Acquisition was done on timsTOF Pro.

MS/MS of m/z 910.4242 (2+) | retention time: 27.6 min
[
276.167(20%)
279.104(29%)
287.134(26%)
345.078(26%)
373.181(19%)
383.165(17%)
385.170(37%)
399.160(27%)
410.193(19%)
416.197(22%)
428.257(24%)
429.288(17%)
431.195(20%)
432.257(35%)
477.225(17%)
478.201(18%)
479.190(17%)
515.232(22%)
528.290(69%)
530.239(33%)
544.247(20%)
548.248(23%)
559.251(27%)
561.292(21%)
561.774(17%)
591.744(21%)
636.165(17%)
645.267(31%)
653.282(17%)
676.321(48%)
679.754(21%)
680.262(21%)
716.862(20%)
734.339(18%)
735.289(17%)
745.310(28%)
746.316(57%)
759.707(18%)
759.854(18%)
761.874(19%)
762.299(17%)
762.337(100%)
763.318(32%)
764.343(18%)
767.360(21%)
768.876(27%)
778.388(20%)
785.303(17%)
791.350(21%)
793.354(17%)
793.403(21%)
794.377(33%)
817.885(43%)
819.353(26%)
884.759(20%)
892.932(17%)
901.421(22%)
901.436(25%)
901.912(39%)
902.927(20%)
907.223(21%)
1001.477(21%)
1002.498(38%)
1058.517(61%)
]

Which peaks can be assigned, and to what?
276.167 y_2, 287.134 b_3, 416.197 b_4-18, 432.257 y_4, 530.239 b_5-18, 548.248 b_5, 561.292 y_5, 645.267 b_6-18, 676.321 y_6, 734.339 a_7, 745.310 b_7-17, 762.337 b_7, 767.360 y_14(2+), 791.350 y_7, 817.885 y_15(2+), 819.353 b_8, 901.421 precursor-18(2+), 901.912 precursor-17(2+), 1001.477 y_9, 1058.517 y_10

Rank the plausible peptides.
* GQTFNDVGPLDDEGVTR, probability 99%

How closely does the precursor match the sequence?
Theoretical m/z = 910.4265, thus error = -2.5 ppm.

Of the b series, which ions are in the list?
b3, b5, b7 and b8.